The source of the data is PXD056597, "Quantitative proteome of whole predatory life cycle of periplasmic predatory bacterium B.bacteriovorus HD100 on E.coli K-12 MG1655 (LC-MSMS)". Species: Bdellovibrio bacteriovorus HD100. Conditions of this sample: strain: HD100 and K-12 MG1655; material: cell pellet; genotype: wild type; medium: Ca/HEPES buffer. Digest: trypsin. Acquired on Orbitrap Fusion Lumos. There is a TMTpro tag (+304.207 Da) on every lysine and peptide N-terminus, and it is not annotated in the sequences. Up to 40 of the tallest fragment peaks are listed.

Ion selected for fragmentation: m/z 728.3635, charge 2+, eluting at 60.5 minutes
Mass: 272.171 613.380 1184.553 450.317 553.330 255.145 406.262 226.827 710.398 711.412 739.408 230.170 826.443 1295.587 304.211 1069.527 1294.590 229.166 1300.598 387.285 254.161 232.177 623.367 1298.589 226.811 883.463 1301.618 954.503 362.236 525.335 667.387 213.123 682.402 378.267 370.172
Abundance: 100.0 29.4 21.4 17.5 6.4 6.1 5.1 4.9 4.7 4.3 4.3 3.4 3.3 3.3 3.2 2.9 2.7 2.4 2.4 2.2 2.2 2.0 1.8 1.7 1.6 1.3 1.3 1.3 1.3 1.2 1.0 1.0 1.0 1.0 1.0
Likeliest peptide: TFWSGADDPR (confidence 99%)
Mods: only the fixed ones
Calculated mass: 1454.7115 Da
Explained intensity: 65%
Bond coverage: 8 of 9
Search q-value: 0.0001
Species: Bdellovibrio bacteriovorus
Assigned peaks: 254.16 y2-H2O | 255.15 y2-NH3 | 272.17 y2 | 370.17 y3-NH3 | 378.27 a1 | 406.26 b1 | 525.34 a2 | 553.33 b2 | 711.41 a3 | 739.41 b3 | 826.44 b4 | 883.46 b5 | 954.50 b6 | 1069.53 b7 | 1184.55 b8